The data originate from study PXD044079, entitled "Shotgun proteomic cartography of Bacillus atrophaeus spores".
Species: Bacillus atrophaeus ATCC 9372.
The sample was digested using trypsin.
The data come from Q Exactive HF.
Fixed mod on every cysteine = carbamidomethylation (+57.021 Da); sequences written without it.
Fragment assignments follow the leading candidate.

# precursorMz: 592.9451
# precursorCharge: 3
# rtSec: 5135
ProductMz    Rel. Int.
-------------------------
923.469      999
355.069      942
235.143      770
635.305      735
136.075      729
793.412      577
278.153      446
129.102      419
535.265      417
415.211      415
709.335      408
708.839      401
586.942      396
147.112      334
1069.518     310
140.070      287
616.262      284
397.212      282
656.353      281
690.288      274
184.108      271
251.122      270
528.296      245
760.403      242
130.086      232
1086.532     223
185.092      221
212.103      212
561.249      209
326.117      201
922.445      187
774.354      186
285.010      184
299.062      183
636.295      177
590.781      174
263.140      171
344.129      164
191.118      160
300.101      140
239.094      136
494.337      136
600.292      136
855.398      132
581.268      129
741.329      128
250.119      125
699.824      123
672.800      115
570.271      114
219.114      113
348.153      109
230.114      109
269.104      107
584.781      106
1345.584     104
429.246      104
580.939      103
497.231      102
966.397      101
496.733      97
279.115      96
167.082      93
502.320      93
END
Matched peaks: y1-18 129.102; y1-17 130.086; y1 147.112; internal-FA-28 191.118; b2-18 212.103; internal-FA 219.114; b2 230.114; internal-MF-28 251.122; internal-HM 269.104; y2 278.153; internal-MF 279.115; b3-17 344.129; internal-FAE 348.153; y6^2 397.212; y3 415.211; y4 528.296; y8^2 535.265; p-18^3 586.942; y9-18^2 590.781; b10-18^2 616.262; y10^2 635.305; y5 656.353; b11-18^2 672.800; b6-18 690.288; y11^2 708.839; y11^2+i 709.335; b12-18^2 741.329; y12^2 774.354; y6 793.412; b8-18 966.397; y8 1069.518; b11-17 1345.584
Peptide candidates:
#1 QTMFAEFEHQIHMK (prob. 99%)
Modifications: none; Matched intensity: 52%; Bond coverage: 10 of 13; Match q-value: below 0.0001; Source protein: Oligopeptidase F (BATR1942_03410, A0ABM5LV82); Residues: 526-539; Protein's organism: Bacillus atrophaeus; Residues the ladder does not order: Q1-T2, A5-E6, F7-E8
Probable second peptide in the scan: VYYEELLEK (2+, m/z 593.31): b2 263.140; y4 502.320; y6 760.403; y7 923.469; y8 1086.532